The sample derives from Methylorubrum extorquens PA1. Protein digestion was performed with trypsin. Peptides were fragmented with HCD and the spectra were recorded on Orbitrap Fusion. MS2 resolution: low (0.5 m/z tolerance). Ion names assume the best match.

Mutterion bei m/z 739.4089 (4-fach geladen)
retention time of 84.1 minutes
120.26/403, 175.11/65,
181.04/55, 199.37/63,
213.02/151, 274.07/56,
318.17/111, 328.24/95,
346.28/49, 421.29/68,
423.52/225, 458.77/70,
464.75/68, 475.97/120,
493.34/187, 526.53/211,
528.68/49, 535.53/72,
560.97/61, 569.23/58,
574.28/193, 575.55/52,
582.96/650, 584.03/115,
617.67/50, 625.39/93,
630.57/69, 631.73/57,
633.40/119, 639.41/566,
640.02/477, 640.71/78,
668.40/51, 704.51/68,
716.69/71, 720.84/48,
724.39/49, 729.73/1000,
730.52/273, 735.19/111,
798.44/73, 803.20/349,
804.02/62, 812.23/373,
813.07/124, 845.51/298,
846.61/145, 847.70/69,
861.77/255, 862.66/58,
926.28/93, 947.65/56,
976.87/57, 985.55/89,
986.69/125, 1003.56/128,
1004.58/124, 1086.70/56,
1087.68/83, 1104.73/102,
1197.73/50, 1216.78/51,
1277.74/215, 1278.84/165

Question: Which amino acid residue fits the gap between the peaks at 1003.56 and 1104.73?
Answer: Subtraction gives 101.17, which matches the residue mass of threonine (T) (101.05).

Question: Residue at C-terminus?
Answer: Arginine (R)

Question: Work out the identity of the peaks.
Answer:
- y1 +R, 175.11
- y2 +V, 274.07
- y3 +F, 421.29
- y5 +LV, 633.40
- y7 +PD, 845.51
- y7++, 423.52
- y9 +GT, 1003.56
- y10 +T, 1104.73
- b10++, 475.97
- b11++ +T, 526.53
- b12++ +L, 582.96
- b13 +L, 1277.74
- b13++, 639.41
- b16++ +PTF, 812.23
- b17++ +V, 861.77
- b18++ +E, 926.28
- b19++ +T, 976.87
- y9-H2O, 985.55
- y10-H2O, 1086.70
- y10-NH3, 1087.68
- b15-H2O++, 729.73
- b16-H2O++, 803.20
- precursor-H2O++++, 735.19
- imm. F, 120.26
- y7 isotope, 846.61
- b13 isotope, 1278.84

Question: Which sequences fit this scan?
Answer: RGTLIAGSHGTLLPTFVETGTPDLVFVR
P(correct): 99%

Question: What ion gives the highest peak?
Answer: Ion: b15-H2O++. m/z: 729.73. Corresponds to the first 15 residues (RGTLIAGSHGTLLPT), charge 2+ after loss of water.